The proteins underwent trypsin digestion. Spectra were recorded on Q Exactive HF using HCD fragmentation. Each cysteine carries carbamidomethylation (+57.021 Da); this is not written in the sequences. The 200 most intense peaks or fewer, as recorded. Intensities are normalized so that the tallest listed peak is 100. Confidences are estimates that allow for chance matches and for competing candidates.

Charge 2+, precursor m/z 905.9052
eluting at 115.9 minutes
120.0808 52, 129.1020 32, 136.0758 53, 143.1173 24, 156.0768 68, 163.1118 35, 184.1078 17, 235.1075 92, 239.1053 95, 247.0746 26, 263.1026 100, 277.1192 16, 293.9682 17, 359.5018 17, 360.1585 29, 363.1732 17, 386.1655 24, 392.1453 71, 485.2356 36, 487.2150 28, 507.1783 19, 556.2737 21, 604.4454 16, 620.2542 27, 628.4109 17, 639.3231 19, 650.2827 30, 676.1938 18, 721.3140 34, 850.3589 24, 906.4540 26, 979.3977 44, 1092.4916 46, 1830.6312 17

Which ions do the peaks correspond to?
120.0808 immonium F | 136.0758 immonium Y | 156.0768 y1 | 235.1075 a2 | 263.1026 b2 | 277.1192 FE internal | 386.1655 y3 | 392.1453 b3 | 487.2150 y4 | 620.2542 b5 | 650.2827 y5 | 721.3140 y6 | 850.3589 y7 | 979.3977 y8 | 1092.4916 y9

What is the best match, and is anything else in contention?
DFELDVLEEAYTTEH, very strong, 99%

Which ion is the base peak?
m/z 263.1026 is b2: the first 2 residues (DF), charge 1+.